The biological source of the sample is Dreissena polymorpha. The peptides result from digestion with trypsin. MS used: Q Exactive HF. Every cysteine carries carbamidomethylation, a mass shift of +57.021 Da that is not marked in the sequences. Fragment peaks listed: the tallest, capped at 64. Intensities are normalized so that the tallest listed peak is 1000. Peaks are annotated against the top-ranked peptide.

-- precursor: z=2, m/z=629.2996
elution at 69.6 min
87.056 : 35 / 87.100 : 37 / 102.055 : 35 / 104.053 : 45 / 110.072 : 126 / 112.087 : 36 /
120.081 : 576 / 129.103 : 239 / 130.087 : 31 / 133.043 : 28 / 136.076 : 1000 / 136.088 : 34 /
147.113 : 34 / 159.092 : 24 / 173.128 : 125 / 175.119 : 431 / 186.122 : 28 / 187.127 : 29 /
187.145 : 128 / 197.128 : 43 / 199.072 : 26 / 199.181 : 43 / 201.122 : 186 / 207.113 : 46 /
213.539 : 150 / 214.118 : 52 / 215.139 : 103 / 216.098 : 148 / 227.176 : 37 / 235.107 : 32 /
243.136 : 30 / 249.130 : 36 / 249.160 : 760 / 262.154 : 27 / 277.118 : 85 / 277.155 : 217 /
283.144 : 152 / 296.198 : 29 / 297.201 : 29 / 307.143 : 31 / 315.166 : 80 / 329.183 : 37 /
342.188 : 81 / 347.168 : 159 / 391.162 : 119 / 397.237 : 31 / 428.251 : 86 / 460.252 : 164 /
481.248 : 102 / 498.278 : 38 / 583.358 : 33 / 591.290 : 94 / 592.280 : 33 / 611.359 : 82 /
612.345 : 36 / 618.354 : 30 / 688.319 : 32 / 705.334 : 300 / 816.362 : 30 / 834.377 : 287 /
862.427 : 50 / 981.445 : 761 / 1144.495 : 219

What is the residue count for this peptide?
A total of 10 residues.

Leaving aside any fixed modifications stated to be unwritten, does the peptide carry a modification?
None to report.

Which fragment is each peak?
87.06,Imm-N
102.06,Imm-E
104.05,Imm-M
112.09,Imm-R-NH3
120.08,Imm-F
136.08,Imm-Y
175.12,y1
249.16,a2
277.12,internal-FE
277.16,b2
347.17,y3
391.16,internal-FEN
460.25,y4
591.29,y5
705.33,y6
816.36,y7-H2O
834.38,y7
981.45,y8

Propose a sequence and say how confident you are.
IYFENMIGDR
Estimated probability: 99%